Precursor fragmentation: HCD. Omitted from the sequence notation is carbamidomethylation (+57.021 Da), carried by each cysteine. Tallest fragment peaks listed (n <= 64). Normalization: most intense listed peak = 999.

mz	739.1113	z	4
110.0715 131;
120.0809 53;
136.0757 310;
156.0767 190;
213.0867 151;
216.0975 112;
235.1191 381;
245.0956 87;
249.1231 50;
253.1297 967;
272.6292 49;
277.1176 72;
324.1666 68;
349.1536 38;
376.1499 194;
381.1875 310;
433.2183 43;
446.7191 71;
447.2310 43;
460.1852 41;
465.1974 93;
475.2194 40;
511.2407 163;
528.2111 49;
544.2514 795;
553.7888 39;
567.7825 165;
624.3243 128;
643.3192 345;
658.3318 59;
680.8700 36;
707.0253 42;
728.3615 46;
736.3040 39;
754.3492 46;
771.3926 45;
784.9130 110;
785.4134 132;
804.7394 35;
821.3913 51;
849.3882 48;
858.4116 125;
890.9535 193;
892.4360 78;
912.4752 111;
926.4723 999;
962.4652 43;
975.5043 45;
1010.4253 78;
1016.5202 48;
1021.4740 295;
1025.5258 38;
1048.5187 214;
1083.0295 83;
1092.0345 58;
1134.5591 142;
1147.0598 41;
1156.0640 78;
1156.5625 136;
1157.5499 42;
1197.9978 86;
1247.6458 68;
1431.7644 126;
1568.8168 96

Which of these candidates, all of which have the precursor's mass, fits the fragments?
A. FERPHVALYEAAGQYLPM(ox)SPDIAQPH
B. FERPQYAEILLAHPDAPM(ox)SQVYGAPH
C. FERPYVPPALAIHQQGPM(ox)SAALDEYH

Answer: B (FERPQYAEILLAHPDAPM(ox)SQVYGAPH).

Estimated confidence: high
Identified fragments:
  110.0715 Imm-H
  120.0809 Imm-F
  136.0757 Imm-Y
  156.0767 y1
  213.0867 PD internal
  216.0975 SQ internal
  235.1191 y2-H2O
  245.0956 PM(ox) internal
  249.1231 a2
  253.1297 y2
  272.6292 y5^2
  277.1176 b2
  324.1666 y3
  381.1875 y4
  433.2183 b3
  446.7191 b7^2
  460.1852 PM(ox)SQ internal
  511.2407 b8^2
  528.2111 PDAPM(ox) internal
  544.2514 y5
  567.7825 b9^2
  624.3243 b10^2
  643.3192 y6
  658.3318 b5
  680.8700 b11^2
  728.3615 b19^3
  754.3492 y7-NH3
  784.9130 b13^2
  785.4134 b13^2+i
  821.3913 b6
  858.4116 y8
  890.9535 b15^2
  892.4360 b7
  926.4723 b16^2
  1021.4740 b8
  1048.5187 b18^2
  1083.0295 b19-H2O^2
  1092.0345 b19^2
  1134.5591 b9
  1147.0598 b20-H2O^2
  1156.0640 b20^2
  1156.5625 b20^2+i
  1247.6458 b10
  1431.7644 b12
  1568.8168 b13